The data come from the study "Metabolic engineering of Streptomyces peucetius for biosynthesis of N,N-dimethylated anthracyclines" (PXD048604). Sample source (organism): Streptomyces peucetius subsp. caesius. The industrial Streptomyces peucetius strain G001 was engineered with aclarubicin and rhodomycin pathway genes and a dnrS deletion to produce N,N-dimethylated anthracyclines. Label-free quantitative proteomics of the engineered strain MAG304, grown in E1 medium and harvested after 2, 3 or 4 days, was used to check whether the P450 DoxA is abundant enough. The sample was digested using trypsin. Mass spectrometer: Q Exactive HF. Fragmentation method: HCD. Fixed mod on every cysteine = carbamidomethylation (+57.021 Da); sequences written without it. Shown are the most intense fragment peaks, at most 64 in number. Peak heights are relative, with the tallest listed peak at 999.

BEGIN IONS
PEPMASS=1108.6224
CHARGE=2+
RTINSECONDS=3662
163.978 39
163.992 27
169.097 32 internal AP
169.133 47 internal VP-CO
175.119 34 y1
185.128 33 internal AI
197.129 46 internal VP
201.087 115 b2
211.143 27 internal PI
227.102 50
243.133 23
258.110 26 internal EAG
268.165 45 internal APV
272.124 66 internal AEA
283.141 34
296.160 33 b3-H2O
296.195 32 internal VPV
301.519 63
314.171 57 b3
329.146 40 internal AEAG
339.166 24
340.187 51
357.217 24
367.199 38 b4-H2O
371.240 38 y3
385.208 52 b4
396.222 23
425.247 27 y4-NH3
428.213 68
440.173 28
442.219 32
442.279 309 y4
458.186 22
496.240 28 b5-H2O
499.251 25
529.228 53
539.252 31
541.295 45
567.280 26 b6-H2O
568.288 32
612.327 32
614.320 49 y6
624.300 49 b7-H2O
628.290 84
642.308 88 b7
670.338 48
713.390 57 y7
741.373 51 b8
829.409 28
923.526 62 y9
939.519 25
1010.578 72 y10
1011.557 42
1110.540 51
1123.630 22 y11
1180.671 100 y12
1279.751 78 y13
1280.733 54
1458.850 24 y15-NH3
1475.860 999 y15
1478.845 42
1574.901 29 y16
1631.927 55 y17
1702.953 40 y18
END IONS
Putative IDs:
#1 EAIAEAGVPVVGLSPIVGDAPVR (0.99)
PTMs: none
Precursor error: +4.1 ppm
Intensity explained: 73%
Backbone bonds with an ion: 17 of 22
Taxon: Streptomyces peucetius
Measured neutral mass: 2215.230 Da